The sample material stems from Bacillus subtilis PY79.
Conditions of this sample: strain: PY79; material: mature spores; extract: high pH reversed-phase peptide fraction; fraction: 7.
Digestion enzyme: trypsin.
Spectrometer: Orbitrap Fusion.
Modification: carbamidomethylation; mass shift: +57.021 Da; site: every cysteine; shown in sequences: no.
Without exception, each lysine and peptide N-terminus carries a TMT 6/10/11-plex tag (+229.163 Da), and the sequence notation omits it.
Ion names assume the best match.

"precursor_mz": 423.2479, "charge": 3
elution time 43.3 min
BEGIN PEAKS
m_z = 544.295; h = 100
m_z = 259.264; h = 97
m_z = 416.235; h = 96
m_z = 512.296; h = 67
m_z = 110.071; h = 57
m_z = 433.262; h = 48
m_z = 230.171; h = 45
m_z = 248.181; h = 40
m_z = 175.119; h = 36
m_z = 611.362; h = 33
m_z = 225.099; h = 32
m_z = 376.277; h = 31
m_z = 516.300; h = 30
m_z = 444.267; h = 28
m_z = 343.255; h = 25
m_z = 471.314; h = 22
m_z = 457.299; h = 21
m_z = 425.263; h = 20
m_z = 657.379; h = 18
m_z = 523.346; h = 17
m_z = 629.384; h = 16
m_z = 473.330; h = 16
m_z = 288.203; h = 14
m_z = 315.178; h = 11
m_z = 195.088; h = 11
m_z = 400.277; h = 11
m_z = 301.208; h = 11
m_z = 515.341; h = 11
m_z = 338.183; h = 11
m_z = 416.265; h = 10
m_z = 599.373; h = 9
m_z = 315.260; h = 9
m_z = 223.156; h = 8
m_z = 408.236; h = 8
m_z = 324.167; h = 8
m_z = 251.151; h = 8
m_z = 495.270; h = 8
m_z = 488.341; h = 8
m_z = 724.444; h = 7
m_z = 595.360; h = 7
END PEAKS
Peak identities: 110.071 is Imm-H | 175.119 is y1 | 223.156 is int. HL-28 | 225.099 is int. SH | 230.171 is cleaved tag | 251.151 is int. HL | 288.203 is y2 | 301.208 is b1 | 324.167 is int. VSH | 338.183 is int. SHL | 408.236 is y3-17 | 416.235 is b2 | 425.263 is y3 | 495.270 is y4-17 | 512.296 is y4 | 516.300 is a3 | 544.295 is b3 | 611.362 is y5 | 629.384 is a4 | 657.379 is b4 | 724.444 is y6
Best hit: ADQLVSHLR
Probability: 99%
Modified residues: only the fixed ones
Theoretical neutral mass: 1266.7247 Da
Mass error: -2.2 ppm
Explained intensity: 59%
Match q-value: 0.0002
Protein match: Putative phosphoesterase YjcG (yjcG, O31629)
Species: Bacillus subtilis
Order not fixed by the main ion series: none